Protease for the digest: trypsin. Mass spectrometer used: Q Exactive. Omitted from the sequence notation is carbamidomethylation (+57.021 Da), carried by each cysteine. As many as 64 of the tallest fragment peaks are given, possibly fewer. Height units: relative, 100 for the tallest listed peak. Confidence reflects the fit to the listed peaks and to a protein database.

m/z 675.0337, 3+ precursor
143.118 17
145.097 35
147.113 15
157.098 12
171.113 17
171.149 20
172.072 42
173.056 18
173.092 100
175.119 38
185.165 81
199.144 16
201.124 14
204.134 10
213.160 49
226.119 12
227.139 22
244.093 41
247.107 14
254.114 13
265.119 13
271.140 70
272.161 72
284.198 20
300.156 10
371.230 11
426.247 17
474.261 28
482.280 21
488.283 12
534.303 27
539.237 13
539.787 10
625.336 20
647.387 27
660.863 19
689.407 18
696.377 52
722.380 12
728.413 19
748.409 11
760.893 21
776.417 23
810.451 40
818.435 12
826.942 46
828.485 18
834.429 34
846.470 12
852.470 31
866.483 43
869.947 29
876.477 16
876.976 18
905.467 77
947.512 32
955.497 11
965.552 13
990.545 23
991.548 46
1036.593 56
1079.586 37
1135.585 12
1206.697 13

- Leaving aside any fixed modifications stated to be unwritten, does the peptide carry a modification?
  The answer is no.

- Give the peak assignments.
  145.097: a2
173.092: b2
175.119: y1
272.161: b3
284.198: internal-IGL
371.230: b4
488.283: y4
625.336: y5
696.377: y6
776.417: y16^2+
818.435: y17-NH3^2+
826.942: y17^2+
866.483: y8
876.477: y18^2+
876.976: y18^2+ isotope
1036.593: y10
1206.697: y12

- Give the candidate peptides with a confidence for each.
  TAVVTGSNSGIGLGIAHELAR
Conf.: firm, 99%
Other candidates: none

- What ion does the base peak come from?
  m/z 173.092 corresponds to b2, i.e. the first 2 residues (TA), charge 1+.

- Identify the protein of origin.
  3-hydroxybutyrate dehydrogenase (Pden_0932, A1B0J9), residues 10 to 30.

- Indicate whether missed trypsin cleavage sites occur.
  No missed cleavages.